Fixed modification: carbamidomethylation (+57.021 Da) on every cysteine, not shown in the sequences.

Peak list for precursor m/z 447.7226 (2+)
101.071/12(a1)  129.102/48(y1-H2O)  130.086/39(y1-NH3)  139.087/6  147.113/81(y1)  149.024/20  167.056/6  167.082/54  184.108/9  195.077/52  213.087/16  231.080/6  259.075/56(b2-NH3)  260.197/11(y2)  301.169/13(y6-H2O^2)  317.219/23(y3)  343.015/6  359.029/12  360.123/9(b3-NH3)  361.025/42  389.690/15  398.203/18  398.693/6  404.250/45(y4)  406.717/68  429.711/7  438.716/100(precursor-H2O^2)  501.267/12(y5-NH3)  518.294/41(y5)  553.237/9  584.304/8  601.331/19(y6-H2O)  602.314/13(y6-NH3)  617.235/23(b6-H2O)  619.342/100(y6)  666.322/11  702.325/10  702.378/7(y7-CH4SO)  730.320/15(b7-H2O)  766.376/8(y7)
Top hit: QM[+15.9949]TNSGLK [0.99]
Mods: oxidation on M2 | Error: +3.3 ppm | Backbone bonds with an ion: 7 of 7 | Taxon: Legionella pneumophila | Observed mass: 893.431 Da | Stretches of unproven order: none

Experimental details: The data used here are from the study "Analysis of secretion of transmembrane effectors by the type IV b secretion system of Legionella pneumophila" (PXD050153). Sample species: Legionella pneumophila. The proteins were cleaved with trypsin. Instrument: Q Exactive (fragmentation by HCD).